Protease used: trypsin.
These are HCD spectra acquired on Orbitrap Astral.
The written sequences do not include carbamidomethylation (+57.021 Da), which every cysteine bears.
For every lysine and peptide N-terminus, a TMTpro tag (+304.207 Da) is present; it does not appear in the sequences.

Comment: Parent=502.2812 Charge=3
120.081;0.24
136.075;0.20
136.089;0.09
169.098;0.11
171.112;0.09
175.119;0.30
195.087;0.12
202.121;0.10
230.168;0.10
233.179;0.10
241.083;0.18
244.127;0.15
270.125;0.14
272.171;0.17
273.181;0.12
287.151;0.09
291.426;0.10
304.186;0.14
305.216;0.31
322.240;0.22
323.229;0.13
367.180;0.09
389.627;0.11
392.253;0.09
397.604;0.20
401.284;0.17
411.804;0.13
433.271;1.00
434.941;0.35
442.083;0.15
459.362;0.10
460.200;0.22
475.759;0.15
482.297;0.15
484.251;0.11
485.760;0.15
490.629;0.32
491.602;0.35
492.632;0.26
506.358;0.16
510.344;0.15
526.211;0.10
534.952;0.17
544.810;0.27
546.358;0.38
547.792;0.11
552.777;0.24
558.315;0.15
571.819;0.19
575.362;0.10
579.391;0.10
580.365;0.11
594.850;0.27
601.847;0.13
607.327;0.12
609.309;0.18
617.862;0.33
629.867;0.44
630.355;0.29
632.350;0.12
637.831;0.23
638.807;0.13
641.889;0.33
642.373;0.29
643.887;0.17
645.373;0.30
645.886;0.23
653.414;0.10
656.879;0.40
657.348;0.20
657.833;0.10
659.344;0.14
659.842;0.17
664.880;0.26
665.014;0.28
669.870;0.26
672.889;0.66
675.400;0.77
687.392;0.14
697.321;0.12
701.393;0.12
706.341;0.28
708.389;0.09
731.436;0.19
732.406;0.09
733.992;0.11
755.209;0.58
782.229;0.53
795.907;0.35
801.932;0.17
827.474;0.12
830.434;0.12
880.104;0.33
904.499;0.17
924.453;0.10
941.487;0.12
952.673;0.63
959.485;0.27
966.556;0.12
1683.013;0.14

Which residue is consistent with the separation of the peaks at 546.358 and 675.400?
Subtraction gives 129.042, which matches the residue mass of glutamate (E) (129.043).

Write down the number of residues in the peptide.
10 residues long.

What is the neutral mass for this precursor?
The value is 1503.822 Da, the product of (m/z − 1.00728) and 3.

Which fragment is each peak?
175.119 is y1 | 401.284 is y3 | 630.355 is y5 | 701.393 is y6 | 830.434 is y7 | 959.485 is y8 | 433.271 is b1 | 546.358 is b2 | 675.400 is b3 | 305.216 is whole tag

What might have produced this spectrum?
QLEEANDLLR
P(correct): 99%

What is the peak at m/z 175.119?
For m/z 175.119, the assignment is y1: the last residue (R), charge 1+.

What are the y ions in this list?
y1, y3, y5, y6, y7 and y8.

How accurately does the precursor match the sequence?
The calculated m/z is 502.2812, so the error is 0.0 ppm.

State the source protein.
Rho-associated protein kinase 1 (ROCK1, Q13464), residues 546 to 555.